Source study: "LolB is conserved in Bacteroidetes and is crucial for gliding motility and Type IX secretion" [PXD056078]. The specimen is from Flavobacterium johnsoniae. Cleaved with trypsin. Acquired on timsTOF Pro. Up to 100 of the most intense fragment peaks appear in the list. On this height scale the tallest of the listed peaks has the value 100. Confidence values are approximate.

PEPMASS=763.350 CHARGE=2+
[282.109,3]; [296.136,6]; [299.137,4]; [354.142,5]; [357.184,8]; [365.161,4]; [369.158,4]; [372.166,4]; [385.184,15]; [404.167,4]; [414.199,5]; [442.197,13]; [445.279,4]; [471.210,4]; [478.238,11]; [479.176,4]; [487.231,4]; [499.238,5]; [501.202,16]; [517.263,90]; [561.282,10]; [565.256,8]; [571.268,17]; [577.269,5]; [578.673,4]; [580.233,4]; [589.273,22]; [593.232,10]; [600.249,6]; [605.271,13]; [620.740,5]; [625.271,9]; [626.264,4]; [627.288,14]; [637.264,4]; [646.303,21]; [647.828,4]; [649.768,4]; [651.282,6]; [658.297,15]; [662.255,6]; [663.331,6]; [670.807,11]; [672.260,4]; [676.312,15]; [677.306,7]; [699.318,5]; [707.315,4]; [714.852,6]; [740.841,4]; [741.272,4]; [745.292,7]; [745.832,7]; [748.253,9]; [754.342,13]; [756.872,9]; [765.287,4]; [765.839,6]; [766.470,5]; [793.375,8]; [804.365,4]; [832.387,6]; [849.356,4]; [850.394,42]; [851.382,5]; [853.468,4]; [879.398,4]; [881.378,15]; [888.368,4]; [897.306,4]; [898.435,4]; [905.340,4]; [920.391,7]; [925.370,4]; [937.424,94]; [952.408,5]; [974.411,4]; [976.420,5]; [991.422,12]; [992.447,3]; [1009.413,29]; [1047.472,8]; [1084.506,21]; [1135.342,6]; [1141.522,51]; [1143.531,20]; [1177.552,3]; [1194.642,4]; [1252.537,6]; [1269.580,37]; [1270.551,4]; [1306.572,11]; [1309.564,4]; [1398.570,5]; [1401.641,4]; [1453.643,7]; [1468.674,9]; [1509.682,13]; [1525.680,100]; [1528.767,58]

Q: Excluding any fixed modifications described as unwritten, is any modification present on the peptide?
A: Yes, the peptide is modified: deamidation on Q11.

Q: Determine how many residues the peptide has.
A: A total of 16 residues.

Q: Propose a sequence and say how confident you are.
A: GAGAQGFSGFQ[+0.9840]PSDAK
Assignment confidence: almost certain

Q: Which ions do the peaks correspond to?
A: 517.263 y5, 646.303 y6, 793.375 y7, 850.394 y8, 937.424 y9, 1084.506 y10, 1141.522 y11, 571.268 y11++, 1269.580 y12, 670.807 y13++, 699.318 y14++, 1468.674 y15, 385.184 b5, 442.197 b6, 589.273 b7, 676.312 b8, 832.387 y8-H2O, 920.391 y9-NH3, 1252.537 y12-NH3, 658.297 b8-H2O, 991.422 b11-H2O, 561.282 a7, 754.342 p-H2O++

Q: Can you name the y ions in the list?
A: y5, y6, y7, y8, y9, y10, y11, y12, y13, y14 and y15.

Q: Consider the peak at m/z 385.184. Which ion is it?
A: mz=385.184; ion=b5; description=the first 5 residues (GAGAQ), charge 1+

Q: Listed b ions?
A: b5, b6, b7 and b8.

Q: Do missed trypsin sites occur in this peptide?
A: Missed sites: 0.